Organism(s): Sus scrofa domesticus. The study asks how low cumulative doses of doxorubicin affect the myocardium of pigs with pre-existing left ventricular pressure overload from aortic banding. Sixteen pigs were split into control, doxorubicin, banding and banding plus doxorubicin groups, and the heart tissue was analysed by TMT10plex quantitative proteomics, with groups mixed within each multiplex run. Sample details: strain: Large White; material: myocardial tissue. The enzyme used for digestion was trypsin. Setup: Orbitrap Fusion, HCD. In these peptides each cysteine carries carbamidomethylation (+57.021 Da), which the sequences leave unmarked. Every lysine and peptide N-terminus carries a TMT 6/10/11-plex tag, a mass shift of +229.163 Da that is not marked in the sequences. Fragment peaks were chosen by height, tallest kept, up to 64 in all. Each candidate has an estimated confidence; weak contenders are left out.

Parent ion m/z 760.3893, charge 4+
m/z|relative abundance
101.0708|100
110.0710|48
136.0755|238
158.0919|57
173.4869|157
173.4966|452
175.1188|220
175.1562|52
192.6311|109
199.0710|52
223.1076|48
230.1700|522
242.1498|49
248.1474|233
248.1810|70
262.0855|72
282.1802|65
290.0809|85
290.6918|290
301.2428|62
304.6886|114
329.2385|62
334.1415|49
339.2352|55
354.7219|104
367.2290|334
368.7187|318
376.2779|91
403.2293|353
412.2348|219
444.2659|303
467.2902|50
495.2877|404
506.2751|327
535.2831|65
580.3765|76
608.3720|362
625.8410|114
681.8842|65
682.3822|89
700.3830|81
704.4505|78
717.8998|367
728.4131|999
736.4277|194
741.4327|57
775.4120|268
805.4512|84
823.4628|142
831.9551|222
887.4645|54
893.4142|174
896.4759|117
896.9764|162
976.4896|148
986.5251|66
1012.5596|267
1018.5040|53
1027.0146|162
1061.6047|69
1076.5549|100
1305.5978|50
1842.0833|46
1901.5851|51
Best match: HQIQSYTCEIDALKGTNDSLMR
Posterior probability: 99%
Modifications: only the fixed ones
Chemical formula: C123[13C]8H214N34[15N]2O42S2
Theoretical neutral mass: 3037.5367 Da
Precursor mass error: -2.8 ppm
Share of listed intensity explained: 64%
Cleavages seen: 16 of 21
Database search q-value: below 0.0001
Measured neutral mass: 3037.528 Da
Residues whose order the peaks leave open: G15-D18, S19-M21
Fragment matches:
230.17 cleaved tag
495.29 b2+
717.90 y11++
608.37 b3+
403.23 b5-H2O++
367.23 b1+
506.28 y4+
368.72 b4++
775.41 y12++
136.08 immonium Y
248.15 b2++
831.96 y13++
175.12 y1+
412.23 b5++
736.43 b4+
893.41 y8+
896.98 y14++ M+1
1027.01 y16++
976.49 y15++
823.46 b5+
896.48 y14++
304.69 b3++
625.84 y9++
101.07 immonium Q
682.38 y10++
290.08 int CE
805.45 b5-H2O+
580.38 a3+
262.09 int TC
986.53 b6+
535.28 b7-H2O++
158.09 y1-NH3+
339.24 a1+
887.46 y14-H2O++
1018.50 y16-NH3++
467.29 a2+
242.15 int QI
110.07 immonium H